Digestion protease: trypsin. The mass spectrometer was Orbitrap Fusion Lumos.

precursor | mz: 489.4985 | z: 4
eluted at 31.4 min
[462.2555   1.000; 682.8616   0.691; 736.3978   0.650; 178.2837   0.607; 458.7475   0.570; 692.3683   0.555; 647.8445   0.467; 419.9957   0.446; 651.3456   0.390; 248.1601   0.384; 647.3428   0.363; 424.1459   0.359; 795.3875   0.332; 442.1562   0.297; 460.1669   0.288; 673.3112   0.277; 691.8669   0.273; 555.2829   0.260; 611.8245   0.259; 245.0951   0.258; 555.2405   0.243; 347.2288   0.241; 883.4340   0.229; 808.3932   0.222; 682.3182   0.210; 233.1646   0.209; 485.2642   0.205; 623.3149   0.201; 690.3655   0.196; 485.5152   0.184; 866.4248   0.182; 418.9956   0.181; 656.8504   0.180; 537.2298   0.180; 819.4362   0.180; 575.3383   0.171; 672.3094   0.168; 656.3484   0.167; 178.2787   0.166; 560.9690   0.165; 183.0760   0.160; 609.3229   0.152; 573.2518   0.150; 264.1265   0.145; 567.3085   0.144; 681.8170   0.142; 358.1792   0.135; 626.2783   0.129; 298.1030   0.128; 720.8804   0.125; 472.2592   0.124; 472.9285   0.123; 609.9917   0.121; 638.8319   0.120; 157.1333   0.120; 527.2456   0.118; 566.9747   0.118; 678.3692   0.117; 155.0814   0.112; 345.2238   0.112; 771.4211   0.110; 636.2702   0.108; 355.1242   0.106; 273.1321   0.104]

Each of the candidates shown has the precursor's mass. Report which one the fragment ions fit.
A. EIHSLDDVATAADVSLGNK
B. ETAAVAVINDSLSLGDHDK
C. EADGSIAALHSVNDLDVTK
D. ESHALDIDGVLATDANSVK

C: EADGSIAALHSVNDLDVTK.

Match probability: 0.99
Fragment assignments:
b2-H2O 183.08
y2 248.16
b3-H2O 298.10
y3 347.23
b4-H2O 355.12
b5-H2O 442.16
b5 460.17
y4 462.26
b6-H2O 555.24
y10-H2O^2 555.28
b6 573.25
y5 575.34
y11-H2O^2 611.82
b7-H2O 626.28
y12-H2O^2 647.34
y12-H2O^2+i 647.84
y12^2 656.35
y12^2+i 656.85
b14-H2O^2 681.82
b14-H2O^2+i 682.32
y13-H2O^2 682.86
y6 690.37
y13^2 691.87